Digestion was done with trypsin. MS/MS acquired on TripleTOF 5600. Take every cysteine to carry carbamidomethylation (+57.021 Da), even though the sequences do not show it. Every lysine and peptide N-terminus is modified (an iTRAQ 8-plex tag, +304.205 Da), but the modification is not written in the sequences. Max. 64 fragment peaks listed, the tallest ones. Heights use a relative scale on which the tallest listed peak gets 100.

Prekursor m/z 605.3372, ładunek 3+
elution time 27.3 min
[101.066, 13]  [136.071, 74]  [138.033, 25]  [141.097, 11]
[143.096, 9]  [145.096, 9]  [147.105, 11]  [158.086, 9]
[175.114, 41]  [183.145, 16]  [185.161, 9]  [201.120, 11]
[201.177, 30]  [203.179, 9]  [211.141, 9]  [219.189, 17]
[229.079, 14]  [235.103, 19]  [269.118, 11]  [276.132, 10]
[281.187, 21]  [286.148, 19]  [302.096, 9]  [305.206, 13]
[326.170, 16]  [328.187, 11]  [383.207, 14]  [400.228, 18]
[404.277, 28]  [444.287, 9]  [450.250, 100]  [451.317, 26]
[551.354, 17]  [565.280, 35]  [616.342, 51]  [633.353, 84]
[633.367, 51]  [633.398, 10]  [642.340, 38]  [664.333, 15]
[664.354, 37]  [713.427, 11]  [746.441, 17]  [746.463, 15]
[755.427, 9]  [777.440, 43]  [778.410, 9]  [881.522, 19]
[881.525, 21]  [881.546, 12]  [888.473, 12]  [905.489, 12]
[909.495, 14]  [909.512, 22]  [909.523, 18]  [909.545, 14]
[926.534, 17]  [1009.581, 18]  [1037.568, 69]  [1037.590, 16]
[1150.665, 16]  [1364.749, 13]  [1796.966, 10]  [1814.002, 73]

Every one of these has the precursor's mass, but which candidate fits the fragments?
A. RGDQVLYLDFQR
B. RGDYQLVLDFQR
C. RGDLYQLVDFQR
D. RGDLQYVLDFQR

The answer is C.

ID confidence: 0.99
Identified fragments: 450.25 [y(3)], 1814.00 [precursor], 1037.57 [b(6)], 616.34 [b(3)-NH3], 633.37 [b(3)], 777.44 [y(6)], 565.28 [y(4)], 909.51 [b(5)], 881.52 [a(5)], 286.15 [y(2)-NH3], 1009.58 [a(6)], 746.44 [b(4)], 1150.67 [b(7)], 664.33 [y(5)], 1364.75 [b(9)], 905.49 [y(7)], 888.47 [y(7)-NH3], 328.19 [internal LVD]